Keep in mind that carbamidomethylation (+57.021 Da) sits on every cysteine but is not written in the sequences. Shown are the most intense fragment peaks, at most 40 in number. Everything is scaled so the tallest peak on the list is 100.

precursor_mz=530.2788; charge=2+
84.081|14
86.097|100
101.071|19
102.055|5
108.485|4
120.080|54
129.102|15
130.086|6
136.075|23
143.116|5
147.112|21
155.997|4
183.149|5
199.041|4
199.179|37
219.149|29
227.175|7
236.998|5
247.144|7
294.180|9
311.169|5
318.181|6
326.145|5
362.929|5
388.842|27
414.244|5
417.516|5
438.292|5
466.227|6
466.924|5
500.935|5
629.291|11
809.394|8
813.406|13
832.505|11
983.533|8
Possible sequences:
1) VFAIYGDFK [99%]
Modified residues: none
Chemical formula: C53H74N10O13
Theoretical neutral mass: 1058.5437 Da
Precursor error: -0.6 ppm
Share of listed intensity explained: 63%
Cleavages seen: 6 of 8
Protein's organism: Paramecium tetraurelia
Neutral mass: 1058.543 Da
Assigned peaks:
mz,ion
84.08,immonium K-NH3
86.10,immonium L/I
120.08,immonium F
129.10,y1-H2O+
130.09,y1-NH3+
136.08,immonium Y
147.11,y1+
219.15,a2+
247.14,b2+
294.18,y2+
318.18,b3+
466.23,y4+
629.29,y5+
813.41,y7+

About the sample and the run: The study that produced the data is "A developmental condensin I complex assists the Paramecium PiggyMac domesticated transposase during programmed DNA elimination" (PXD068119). Sample: Paramecium tetraurelia. Proteins were proteolysed with trypsin. Instrument used: timsTOF Pro 2.